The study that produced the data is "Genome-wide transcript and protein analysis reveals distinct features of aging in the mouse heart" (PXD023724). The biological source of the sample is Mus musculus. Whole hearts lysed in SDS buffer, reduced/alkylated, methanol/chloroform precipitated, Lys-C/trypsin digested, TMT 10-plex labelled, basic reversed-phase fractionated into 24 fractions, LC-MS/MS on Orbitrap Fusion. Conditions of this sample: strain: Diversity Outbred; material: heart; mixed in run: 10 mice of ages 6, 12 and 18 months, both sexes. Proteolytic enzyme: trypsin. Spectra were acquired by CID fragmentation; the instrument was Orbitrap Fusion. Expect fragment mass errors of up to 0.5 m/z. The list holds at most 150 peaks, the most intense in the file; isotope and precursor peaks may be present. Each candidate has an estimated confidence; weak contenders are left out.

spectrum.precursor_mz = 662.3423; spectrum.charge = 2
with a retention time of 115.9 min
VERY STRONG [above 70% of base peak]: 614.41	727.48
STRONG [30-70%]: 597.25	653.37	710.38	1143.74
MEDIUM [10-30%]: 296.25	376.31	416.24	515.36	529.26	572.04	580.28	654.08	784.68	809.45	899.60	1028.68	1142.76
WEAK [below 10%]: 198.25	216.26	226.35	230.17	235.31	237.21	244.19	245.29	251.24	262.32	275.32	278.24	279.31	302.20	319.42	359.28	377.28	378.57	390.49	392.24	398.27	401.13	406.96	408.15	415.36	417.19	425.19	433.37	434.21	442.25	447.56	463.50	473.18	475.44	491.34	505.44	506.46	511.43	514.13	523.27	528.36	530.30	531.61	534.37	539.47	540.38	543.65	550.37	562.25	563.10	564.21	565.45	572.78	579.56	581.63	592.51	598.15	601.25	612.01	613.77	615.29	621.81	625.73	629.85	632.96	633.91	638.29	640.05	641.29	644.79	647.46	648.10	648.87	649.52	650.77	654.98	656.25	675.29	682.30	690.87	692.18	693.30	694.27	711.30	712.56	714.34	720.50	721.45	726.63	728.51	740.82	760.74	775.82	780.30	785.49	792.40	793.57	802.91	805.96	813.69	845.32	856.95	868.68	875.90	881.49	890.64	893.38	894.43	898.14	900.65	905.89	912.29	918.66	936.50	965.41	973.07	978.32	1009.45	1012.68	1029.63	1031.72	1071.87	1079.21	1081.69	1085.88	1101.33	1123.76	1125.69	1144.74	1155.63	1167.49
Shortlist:
- (+229.16)-WVVIGDENY [high, 99%]
Elemental formula: C59[13C]4H91N12[15N]O18
Mass error: -0.7 ppm
Share of listed intensity explained: 58%
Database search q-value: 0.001
Observed mass: 1322.670 Da
Fragment ions: {"278.24": "y2-18", "296.25": "y2", "416.24": "b1", "417.19": "b1+i", "425.19": "y3", "515.36": "b2", "523.27": "y4-17", "580.28": "y5-17", "597.25": "y5", "598.15": "y5+i", "614.41": "b3", "615.29": "b3+i", "653.37": "precursor-18^2", "693.30": "y6-17", "694.27": "y6-17+i", "710.38": "y6", "711.30": "y6+i", "727.48": "b4", "728.51": "b4+i", "784.68": "b5", "785.49": "b5+i", "792.40": "y7-17", "809.45": "y7", "881.49": "b6-18", "899.60": "b6", "900.65": "b6+i", "1028.68": "b7", "1029.63": "b7+i", "1142.76": "b8"}